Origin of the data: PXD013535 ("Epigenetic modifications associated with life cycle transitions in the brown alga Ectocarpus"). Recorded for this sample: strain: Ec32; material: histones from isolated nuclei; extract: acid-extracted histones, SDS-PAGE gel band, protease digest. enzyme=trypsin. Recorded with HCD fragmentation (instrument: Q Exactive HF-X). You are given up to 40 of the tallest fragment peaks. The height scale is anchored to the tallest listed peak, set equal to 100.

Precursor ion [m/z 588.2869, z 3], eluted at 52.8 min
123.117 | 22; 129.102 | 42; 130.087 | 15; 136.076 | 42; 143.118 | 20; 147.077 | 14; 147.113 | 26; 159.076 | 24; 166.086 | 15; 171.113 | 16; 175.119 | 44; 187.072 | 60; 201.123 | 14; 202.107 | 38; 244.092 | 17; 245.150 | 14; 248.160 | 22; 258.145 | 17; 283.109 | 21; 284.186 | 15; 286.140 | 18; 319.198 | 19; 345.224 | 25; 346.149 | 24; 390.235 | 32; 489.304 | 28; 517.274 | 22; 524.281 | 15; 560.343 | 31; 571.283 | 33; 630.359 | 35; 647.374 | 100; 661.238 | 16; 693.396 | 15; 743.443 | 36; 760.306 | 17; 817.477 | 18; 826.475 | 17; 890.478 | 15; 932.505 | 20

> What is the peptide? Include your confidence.
SSGEEGGGVADGLSAVAATK, probability 99%

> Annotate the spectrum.
647.374,y7
129.102,y1-H2O
390.235,y4
560.343,y6
489.304,y5
147.113,y1
248.160,y2
932.505,y10
319.198,y3
286.140,internal VAD
817.477,y9
244.092,internal EGG
760.306,b9
258.145,internal GLS
661.238,b8
130.087,y1-NH3
147.077,a2

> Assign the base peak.
The ion y7 accounts for m/z 647.374: the last 7 residues (SAVAATK), charge 1+.